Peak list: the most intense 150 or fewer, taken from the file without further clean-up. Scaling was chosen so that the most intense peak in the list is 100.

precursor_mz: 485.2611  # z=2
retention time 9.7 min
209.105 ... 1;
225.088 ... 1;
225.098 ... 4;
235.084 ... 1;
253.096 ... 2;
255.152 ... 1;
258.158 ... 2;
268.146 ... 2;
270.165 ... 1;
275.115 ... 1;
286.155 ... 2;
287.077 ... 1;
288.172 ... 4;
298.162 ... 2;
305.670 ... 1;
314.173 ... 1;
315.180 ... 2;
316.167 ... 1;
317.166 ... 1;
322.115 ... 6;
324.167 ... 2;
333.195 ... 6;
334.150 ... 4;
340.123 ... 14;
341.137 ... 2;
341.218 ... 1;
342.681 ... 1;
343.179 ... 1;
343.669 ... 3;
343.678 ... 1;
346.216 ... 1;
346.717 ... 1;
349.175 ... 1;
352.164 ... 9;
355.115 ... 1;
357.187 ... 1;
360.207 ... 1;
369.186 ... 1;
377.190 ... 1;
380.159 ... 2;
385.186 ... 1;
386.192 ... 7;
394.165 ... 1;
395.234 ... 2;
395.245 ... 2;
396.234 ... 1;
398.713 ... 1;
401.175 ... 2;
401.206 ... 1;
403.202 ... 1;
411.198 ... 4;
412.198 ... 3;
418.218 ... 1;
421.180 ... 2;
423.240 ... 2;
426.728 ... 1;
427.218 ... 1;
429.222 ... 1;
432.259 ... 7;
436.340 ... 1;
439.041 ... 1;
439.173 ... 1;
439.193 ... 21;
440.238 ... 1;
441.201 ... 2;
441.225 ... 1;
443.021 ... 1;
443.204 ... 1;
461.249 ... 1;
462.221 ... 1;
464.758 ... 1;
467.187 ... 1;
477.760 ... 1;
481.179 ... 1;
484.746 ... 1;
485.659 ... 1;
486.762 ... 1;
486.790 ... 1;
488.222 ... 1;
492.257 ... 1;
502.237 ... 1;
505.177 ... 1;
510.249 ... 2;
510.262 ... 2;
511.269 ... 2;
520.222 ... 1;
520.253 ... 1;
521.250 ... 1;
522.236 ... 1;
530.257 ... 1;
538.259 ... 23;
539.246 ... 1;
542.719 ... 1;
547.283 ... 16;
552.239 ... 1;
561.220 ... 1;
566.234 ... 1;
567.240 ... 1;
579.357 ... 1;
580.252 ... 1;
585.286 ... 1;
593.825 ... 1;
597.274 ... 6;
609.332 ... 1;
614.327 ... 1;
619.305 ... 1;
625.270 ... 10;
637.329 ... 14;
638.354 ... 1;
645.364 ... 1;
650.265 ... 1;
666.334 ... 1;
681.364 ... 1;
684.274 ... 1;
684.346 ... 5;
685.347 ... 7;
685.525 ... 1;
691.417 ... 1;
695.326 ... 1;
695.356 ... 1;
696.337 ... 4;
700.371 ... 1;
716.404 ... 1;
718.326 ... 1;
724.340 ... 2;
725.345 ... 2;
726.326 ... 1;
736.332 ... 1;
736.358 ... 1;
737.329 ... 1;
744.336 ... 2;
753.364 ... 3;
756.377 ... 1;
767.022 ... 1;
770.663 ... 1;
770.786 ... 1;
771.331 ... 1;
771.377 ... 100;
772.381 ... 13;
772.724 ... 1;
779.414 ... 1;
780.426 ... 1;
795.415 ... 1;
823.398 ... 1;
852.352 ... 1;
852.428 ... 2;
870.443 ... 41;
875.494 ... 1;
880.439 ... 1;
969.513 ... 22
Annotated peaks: int(SH) (225.098), int(VW-CO) (258.158), int(VW) (286.155), y2-H2O (315.180), y2-NH3 (316.167), int(SHD-H2O) (322.115), int(VSH) (324.167), y2 (333.195), int(SHD) (340.123), y5++ (342.681), int(HDV) (352.164), y6-H2O++ (377.190), y6++ (386.192), b7-H2O++ (403.202), b4 (423.240), y7-H2O++ (426.728), y7-NH3++ (427.218), y3 (432.259), int(VSHD) (439.193), a5 (510.262), b5-H2O (520.253), y4-NH3 (530.257), b5 (538.259), y4 (547.283), a6 (609.332), b6 (637.329), y5-H2O (666.334), y5 (684.346), y6-H2O (753.364), y6 (771.377), y6 isotope (772.381), a7 (795.415), b7 (823.398), y7-H2O (852.428), y7 (870.443), precursor (969.513)
Candidates: {"VVSHDVWK": 0.99}
Chemical formula: C45H68N12O12; Calculated monoisotopic mass: 968.5080 Da; Intensity explained: 69%; Backbone bonds with an ion: 7 of 7; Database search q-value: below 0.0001; Protein: Putative lipoprotein (Amuc_2001, B2UP41); Protein positions: 613-620; Neutral mass: 968.508 Da

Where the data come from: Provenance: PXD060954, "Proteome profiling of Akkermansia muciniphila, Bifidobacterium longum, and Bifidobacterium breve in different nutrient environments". The specimen is from Akkermansia muciniphila ATCC BAA-835. The sample: strain: ATCC BAA-835; treatment: monoculture; medium: BHI base medium; material: cell pellet; time: 24 h. Enzymatic digestion was performed using trypsin. Tandem mass spectra were obtained on timsTOF Pro.